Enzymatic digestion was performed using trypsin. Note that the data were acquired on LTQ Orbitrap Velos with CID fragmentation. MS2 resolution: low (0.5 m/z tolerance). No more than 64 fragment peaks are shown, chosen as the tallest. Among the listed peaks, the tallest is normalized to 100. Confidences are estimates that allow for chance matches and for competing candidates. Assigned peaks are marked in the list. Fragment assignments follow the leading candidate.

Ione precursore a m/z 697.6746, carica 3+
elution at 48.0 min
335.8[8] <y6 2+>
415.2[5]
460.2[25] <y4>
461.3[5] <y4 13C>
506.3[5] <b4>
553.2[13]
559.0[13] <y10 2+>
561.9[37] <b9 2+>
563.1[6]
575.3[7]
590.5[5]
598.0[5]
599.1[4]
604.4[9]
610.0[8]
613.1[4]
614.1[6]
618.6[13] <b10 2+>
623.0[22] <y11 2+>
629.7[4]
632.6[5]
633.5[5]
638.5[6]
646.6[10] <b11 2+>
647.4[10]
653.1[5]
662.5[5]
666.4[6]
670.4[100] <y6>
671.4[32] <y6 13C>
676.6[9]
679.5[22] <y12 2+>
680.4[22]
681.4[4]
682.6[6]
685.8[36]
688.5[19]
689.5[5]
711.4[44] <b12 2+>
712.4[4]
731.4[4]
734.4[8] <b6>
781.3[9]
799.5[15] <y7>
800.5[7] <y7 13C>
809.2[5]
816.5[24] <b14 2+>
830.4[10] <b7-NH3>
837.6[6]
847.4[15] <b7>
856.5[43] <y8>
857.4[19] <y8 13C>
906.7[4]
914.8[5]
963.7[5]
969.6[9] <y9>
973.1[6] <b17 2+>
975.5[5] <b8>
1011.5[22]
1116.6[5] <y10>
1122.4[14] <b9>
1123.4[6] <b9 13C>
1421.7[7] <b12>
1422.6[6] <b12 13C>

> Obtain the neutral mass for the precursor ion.
From (m/z − 1.00728) × 3 we get 2090.002 Da.

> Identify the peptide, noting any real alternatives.
YVQDNNIQM[+15.9949]LGEPLPSEK
Confidence: near certain